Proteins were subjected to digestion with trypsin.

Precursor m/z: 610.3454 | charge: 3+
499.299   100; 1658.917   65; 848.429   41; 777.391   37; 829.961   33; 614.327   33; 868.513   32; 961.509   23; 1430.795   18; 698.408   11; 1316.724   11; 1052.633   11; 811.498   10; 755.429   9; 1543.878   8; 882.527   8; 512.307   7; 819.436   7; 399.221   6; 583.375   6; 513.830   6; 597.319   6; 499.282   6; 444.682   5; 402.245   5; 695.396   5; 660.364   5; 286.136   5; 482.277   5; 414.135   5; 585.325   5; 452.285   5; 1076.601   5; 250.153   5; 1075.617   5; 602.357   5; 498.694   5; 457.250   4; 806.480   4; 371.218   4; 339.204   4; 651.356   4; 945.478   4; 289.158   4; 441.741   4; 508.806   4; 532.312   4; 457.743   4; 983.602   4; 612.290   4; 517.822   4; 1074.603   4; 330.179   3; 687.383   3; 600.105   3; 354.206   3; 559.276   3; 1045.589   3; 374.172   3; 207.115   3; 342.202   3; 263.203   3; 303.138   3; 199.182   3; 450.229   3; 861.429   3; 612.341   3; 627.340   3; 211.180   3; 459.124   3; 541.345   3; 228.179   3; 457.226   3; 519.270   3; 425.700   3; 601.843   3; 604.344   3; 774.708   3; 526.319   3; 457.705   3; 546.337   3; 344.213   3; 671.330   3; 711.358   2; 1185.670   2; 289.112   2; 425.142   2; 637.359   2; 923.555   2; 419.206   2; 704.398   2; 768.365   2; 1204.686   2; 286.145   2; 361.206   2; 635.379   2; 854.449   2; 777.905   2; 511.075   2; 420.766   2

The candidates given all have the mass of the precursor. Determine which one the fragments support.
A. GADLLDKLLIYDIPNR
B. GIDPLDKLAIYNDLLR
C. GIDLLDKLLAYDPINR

The peptide is GIDLLDKLLAYDPINR (C). Ion types: b and y; matched: 6 for A, 4 for B and 21 for C.

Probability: 99%
Assignments:
  499.299 y4+
  1658.917 y14+
  848.429 y7+
  777.391 y6+
  829.961 y14++
  614.327 y5+
  868.513 b8+
  961.509 y8+
  1430.795 y12+
  1052.633 b10+
  755.429 b7+
  1543.878 y13+
  512.307 b5+
  819.436 b15-NH3++
  399.221 b4+
  402.245 y3+
  286.136 b3+
  482.277 y4-NH3+
  250.153 y4++
  289.158 y2+
  517.822 b10-H2O++
  1074.603 y9+
  342.202 internal IDL
  627.340 b6+
  457.226 internal DLLD
  601.843 y10++
  604.344 precursor-H2O+++
  1185.670 y10-NH3+